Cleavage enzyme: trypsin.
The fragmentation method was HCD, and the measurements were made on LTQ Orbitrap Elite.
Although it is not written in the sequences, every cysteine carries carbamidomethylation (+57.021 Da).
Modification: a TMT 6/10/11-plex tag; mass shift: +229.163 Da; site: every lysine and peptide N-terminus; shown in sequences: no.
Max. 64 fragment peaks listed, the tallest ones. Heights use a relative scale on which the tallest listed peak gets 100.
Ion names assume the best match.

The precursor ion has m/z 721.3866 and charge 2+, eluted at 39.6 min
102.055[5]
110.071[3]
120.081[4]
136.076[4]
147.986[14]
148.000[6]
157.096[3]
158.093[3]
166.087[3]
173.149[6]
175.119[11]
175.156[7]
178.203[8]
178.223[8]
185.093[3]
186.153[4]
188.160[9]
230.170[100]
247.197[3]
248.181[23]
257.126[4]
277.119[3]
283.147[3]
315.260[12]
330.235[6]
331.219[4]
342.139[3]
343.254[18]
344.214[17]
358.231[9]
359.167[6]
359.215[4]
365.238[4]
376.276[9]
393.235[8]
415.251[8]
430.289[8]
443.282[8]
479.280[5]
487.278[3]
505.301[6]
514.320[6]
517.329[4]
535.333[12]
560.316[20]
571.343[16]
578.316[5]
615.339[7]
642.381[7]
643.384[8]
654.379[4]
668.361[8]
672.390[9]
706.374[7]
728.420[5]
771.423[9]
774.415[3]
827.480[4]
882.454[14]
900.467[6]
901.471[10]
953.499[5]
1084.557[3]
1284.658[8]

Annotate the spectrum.
175.119 -> y(1)+, 560.316 -> y(5)+, 774.415 -> y(7)+, 1084.557 -> y(9)+, 358.231 -> b(1)+, 505.301 -> b(2)+, 668.361 -> b(3)+, 882.454 -> b(5)+, 953.499 -> b(6)+, 158.093 -> y(1)-NH3+, 359.167 -> y(3)-NH3+, 330.235 -> a(1)+, 120.081 -> Imm-F, 136.076 -> Imm-Y, 230.170 -> tag ion

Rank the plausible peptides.
QFYVDAINSR - 99%

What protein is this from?
Filamin-C (Flnc, Q8VHX6), residues 1852 to 1861.

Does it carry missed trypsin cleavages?
No missed sites.

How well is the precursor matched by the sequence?
The m/z calculates to 721.3855, so the error is +1.5 ppm.